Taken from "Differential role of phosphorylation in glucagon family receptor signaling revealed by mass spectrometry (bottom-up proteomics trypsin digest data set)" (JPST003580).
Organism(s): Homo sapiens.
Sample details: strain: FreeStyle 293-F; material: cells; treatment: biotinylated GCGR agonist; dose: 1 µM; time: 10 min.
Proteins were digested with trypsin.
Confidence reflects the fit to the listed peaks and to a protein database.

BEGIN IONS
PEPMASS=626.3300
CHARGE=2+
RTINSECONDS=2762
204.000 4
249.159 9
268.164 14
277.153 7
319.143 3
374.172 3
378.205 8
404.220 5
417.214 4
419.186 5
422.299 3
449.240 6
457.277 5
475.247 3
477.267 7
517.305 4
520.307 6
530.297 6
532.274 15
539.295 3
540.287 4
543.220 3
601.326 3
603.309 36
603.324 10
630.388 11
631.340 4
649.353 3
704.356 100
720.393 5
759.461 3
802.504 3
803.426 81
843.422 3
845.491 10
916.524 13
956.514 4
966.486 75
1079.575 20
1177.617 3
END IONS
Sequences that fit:
  ATLYVTAIEDR (99%)
PTMs: none | Molecular formula: C55H90N14O19 | Mass error: -4.2 ppm | Share of listed intensity explained: 78% | Bonds covered: 7 of 10 | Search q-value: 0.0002
Fragment ions:
249.159,int(LY-CO)
268.164,b3-H2O
277.153,int(LY)
378.205,int(TLY)
419.186,y3
449.240,b4
477.267,int(TLYV)
530.297,b5-H2O
532.274,y4
540.287,y9 2+
603.309,y5
631.340,b6-H2O
649.353,b6
704.356,y6
720.393,b7
803.426,y7
966.486,y8
1079.575,y9